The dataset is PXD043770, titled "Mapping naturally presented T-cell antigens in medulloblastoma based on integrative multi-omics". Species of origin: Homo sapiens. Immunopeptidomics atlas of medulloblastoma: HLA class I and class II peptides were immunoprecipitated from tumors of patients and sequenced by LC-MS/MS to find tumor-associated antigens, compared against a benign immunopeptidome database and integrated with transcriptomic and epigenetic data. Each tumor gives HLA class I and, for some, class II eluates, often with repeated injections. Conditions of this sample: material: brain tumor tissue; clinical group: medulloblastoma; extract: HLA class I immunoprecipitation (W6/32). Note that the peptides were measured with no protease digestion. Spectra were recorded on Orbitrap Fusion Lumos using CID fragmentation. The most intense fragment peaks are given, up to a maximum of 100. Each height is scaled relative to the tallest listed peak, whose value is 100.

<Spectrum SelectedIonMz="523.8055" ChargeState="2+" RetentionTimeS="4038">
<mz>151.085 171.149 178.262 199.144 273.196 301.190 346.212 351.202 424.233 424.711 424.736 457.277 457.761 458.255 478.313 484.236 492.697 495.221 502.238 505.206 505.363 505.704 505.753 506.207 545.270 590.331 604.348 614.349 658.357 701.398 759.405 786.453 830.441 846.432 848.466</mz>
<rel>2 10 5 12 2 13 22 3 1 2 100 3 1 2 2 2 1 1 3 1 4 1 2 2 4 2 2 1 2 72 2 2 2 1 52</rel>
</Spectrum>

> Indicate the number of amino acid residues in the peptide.
9 residues long.

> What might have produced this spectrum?
1) VVFPFPVNK (prob. 99%)

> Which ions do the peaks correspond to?
457.277: y4 | 604.348: y5 | 701.398: y6 | 351.202: y6^2 | 848.466: y7 | 424.736: y7^2 | 199.144: b2 | 346.212: b3 | 590.331: b5 | 786.453: b7 | 171.149: a2